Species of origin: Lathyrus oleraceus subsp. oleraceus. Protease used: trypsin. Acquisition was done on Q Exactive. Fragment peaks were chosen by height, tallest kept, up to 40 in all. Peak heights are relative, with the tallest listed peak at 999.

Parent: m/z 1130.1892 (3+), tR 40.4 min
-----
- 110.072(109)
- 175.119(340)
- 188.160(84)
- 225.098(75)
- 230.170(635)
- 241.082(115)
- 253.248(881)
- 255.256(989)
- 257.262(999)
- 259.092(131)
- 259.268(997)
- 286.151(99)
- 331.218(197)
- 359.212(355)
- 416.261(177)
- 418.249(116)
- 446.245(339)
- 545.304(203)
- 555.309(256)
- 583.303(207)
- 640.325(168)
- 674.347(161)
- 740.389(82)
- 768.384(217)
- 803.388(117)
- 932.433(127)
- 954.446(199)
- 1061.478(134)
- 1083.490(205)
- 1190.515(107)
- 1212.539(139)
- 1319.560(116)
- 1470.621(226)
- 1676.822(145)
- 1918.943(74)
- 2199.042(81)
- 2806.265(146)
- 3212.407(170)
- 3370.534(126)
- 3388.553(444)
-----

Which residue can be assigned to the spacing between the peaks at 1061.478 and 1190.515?
Gap of 129.037 observed, consistent with residue mass 129.043 for glutamate (E).

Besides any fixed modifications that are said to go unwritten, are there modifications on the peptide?
Yes, this peptide has a TMT 6/10/11-plex tag on the N-terminus and a TMT 6/10/11-plex tag on K14.

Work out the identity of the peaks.
175.119 → y1
416.261 → y3
545.304 → y4
674.347 → y5
803.388 → y6
932.433 → y7
1061.478 → y8
1190.515 → y9
1319.560 → y10
1676.822 → y11
1918.943 → y13
2806.265 → y21
359.212 → b1
446.245 → b2
583.303 → b3
640.325 → b4
768.384 → b5
954.446 → b7
1083.490 → b8
1212.539 → b9
1470.621 → b11
2199.042 → b15
286.151 → y2-NH3
331.218 → a1
418.249 → a2
555.309 → a3
740.389 → a5
3388.553 → p
225.098 → int. SH
241.082 → int. EE-H2O
259.092 → int. EE
110.072 → imm H
230.170 → cleaved tag

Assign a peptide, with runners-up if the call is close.
(tmt)-ESHGQGEEEEELEK(tmt)EEEEEEEIQR
Chance of being right: 0.99
Other possibilities: -

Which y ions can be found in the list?
y1, y3, y4, y5, y6, y7, y8, y9, y10, y11, y13 and y21.

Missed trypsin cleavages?
1 missed: after K14.

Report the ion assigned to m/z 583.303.
Peak at m/z 583.303, assigned b3: the first 3 residues (ESH), charge 1+.

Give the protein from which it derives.
Legumin B (LEGB, P14594, Pisum sativum), residues 130 to 153; it is shared, with other genes numbering 1.